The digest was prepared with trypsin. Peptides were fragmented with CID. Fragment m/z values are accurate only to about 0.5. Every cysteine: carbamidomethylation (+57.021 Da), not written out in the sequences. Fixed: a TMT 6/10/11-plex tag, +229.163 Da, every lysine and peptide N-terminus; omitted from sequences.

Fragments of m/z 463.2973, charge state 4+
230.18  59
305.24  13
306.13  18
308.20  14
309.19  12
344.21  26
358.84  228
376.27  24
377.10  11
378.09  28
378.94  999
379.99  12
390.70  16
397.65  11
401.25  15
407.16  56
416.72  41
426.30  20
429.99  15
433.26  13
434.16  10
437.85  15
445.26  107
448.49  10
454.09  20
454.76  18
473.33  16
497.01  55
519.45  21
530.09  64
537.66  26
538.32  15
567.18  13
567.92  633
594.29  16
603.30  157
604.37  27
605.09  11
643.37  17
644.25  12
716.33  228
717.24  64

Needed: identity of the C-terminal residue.
Lysine, i.e. K.

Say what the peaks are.
y9 3+	378.94
y9 2+	567.92
b4	716.33
b4 2+	358.84
b3	603.30
b4 iso1	717.24
y10 3+	416.72
y1	376.27
y8 2+	519.45

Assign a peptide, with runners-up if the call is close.
FLIIPLGSHPVAK, 0.99

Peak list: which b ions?
b3 and b4.

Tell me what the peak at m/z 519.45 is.
The peak at m/z 519.45 belongs to y8 2+, i.e. the last 8 residues (LGSHPVAK), charge 2+.

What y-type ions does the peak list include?
y1, y8, y9 and y10.

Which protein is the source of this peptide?
Phosphofurin acidic cluster sorting protein 1 (Pacs1, Q8K212), residues 657 to 669.